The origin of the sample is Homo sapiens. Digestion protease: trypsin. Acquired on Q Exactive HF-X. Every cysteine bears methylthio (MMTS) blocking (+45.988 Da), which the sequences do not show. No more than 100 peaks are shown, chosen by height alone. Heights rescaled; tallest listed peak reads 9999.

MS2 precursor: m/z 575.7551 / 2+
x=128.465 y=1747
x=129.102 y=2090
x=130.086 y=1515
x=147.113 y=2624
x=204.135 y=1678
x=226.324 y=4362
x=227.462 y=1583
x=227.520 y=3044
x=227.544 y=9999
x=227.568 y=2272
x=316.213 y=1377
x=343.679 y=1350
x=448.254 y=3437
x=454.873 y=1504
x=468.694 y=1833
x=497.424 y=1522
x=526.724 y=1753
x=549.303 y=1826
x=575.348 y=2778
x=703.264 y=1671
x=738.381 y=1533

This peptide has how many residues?
It contains 10 residues.

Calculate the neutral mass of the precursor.
Applying (m/z − 1.00728) × 2 yields 1149.496 Da.

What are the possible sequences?
VDTCHTPFGK (high, 99%)

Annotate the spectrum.
129.102  y1-H2O
130.086  y1-NH3
147.113  y1
204.135  y2
343.679  y6^2
448.254  y4
549.303  y5
703.264  b6

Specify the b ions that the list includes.
b6.